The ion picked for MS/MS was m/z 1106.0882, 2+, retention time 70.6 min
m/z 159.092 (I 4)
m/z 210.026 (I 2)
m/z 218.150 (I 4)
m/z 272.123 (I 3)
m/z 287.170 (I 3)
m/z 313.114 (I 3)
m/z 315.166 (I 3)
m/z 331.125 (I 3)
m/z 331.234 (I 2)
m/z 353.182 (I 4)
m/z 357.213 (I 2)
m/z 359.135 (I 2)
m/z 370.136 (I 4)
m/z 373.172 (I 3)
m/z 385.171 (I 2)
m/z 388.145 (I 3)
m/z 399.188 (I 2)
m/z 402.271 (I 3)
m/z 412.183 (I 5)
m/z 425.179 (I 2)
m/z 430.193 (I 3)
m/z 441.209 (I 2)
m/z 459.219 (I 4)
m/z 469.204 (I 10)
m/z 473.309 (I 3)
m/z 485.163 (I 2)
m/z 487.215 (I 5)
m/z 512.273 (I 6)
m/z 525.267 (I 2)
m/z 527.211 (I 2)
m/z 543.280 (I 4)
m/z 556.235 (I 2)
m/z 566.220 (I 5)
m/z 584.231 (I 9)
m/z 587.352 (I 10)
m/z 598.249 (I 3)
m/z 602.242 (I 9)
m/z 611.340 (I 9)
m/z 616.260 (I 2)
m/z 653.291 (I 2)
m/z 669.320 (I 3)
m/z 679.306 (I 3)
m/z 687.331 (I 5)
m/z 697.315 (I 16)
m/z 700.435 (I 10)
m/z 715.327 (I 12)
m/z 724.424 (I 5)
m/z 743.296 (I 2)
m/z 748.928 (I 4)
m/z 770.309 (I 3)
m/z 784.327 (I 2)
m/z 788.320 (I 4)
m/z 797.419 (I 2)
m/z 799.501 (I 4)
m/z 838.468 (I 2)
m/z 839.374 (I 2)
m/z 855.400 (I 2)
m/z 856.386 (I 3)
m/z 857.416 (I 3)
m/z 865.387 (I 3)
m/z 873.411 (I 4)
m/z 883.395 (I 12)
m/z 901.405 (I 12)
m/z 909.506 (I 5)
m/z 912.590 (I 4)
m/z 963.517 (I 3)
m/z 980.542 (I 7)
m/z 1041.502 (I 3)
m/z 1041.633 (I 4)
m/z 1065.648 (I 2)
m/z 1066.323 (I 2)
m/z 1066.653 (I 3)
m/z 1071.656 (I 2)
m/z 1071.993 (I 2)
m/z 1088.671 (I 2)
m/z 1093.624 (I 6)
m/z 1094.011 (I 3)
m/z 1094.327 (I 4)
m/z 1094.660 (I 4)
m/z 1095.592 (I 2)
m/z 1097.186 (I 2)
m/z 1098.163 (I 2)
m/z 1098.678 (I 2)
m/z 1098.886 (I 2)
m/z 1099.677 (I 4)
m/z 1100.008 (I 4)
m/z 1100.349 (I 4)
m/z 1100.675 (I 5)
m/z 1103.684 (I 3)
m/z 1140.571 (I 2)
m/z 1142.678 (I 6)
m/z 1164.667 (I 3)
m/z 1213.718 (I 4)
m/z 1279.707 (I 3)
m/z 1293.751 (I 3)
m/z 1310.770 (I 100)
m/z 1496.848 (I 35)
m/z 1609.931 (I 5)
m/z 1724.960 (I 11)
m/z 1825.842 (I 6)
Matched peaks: {"y2 +AK": 218.150, "y3 +I": 331.234, "y4 +A": 402.271, "y5 +A": 473.309, "y6 +N": 587.352, "y7 +I": 700.435, "y8 +V": 799.501, "y9 +L": 912.590, "y10 +E": 1041.633, "y11 +T": 1142.678, "y12 +A": 1213.718, "y13 +P": 1310.770, "y14 +W": 1496.848, "y14^2": 748.928, "y15 +I": 1609.931, "y16 +D": 1724.960, "b4": 331.125, "b5 +G": 388.145, "b6 +V": 487.215, "b7 +D": 602.242, "b8 +I": 715.327, "b9 +W": 901.405, "y13-NH3": 1293.751, "b4-H2O": 313.114, "b5-H2O": 370.136, "b6-H2O": 469.204, "b7-H2O": 584.231, "b8-H2O": 697.315, "b9-H2O": 883.395, "a6": 459.219, "a8": 687.331, "a9": 873.411, "internal GVD": 272.123, "internal GTGV": 315.166, "internal TGVD": 373.172, "internal PATE": 399.188, "internal PATEL": 512.273, "internal PATELV": 611.340, "imm. W": 159.092}
Suggested sequence: GDGTGVDIWPATELVINAAIAK
Estimated confidence: very high
Formula: C99H159N25O32
Error: +1.6 ppm
Share of listed intensity explained: 66%
Bonds covered: 17 of 21
Source protein: Isocitrate dehydrogenase [NADP] (icd, P80046)
Protein positions: 34-55
Stretches of unproven order: G1-T4, A21-K22

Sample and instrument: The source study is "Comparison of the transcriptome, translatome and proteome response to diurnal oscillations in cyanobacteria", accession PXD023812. Source organism: Synechocystis sp. PCC 6803 substr. GT-I. Sample conditions: strain: PCC 6803 substrain GT-I; material: cells; medium: BG-11; setting: turbidostat photobioreactor, artificial day-night light regime, 7% CO2. Proteolysis was carried out with trypsin. MS instrument: Q Exactive HF | fragmentation: HCD.